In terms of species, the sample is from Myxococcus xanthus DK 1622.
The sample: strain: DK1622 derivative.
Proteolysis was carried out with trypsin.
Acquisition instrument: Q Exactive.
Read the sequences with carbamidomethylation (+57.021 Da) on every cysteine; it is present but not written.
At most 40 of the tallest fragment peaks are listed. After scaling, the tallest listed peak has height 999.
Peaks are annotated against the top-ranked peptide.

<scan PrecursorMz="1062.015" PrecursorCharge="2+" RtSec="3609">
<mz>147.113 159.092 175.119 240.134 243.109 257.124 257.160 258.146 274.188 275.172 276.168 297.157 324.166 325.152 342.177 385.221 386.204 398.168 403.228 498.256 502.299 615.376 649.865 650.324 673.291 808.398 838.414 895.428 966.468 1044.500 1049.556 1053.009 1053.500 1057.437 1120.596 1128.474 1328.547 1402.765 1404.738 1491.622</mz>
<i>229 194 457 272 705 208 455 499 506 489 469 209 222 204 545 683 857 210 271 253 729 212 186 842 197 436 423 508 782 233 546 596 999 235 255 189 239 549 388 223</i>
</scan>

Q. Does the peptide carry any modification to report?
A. No.

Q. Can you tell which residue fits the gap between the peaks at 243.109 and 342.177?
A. It works out to 99.068, which fits valine (V) (residue mass 99.068).

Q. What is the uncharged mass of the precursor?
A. Result 2122.015 Da; calc: (m/z − 1.00728) × 2.

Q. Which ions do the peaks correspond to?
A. 147.113 [y1+], 243.109 [b2+], 257.124 [int(QQ)], 257.160 [y2-H2O+], 258.146 [y2-NH3+], 275.172 [y2+], 324.166 [b3-H2O+], 325.152 [b3-NH3+], 342.177 [b3+], 385.221 [y3-H2O+], 386.204 [y3-NH3+], 403.228 [y3+], 502.299 [y4+], 615.376 [y5+], 673.291 [b12++], 1049.556 [y9+], 1053.009 [precursor-H2O++], 1053.500 [precursor-NH3++], 1057.437 [b9-NH3+], 1120.596 [y10+], 1128.474 [b10-NH3+], 1328.547 [b12-NH3+], 1404.738 [y12+], 1491.622 [b13-NH3+]

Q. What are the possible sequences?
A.
1. QNVFDDFHAAAEYLVQQK (confidence 0.99)

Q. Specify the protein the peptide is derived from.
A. prolyl oligopeptidase (pep, Q1DAS8), residues 503 to 520.